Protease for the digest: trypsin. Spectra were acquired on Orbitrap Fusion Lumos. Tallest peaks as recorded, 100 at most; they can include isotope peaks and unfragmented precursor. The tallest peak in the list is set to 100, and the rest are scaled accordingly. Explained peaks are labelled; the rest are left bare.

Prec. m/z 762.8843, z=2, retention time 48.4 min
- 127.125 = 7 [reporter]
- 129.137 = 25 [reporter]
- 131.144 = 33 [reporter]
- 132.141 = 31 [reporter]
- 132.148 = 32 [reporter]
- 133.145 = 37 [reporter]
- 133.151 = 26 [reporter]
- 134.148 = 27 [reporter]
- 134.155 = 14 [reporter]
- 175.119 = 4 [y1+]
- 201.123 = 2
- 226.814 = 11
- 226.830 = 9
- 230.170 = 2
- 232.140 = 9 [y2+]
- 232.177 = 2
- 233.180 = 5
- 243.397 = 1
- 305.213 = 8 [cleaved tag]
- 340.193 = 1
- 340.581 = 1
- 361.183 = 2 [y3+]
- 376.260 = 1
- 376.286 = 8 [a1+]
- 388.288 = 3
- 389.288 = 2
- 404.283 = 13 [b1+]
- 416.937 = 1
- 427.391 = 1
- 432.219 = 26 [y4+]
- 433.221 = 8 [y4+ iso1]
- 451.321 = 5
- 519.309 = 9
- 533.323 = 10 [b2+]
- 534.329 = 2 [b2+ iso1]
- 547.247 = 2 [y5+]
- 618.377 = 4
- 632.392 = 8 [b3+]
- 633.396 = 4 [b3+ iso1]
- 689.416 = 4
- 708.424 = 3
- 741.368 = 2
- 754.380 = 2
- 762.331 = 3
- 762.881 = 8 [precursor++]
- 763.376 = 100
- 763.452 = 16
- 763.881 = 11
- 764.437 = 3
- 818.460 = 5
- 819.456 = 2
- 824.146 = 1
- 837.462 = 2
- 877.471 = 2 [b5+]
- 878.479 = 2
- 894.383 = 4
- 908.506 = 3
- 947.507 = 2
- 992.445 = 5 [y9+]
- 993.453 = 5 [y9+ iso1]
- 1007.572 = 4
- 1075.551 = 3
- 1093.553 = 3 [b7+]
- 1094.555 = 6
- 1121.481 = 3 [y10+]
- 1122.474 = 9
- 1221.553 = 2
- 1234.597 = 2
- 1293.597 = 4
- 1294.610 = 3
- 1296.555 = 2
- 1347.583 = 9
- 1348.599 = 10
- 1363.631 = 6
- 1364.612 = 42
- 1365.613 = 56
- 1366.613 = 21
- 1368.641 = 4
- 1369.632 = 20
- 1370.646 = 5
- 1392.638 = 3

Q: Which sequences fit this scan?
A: (tmtpro)-VEVMNTDAEGR (confidence 0.99)

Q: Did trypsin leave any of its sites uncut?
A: It has none.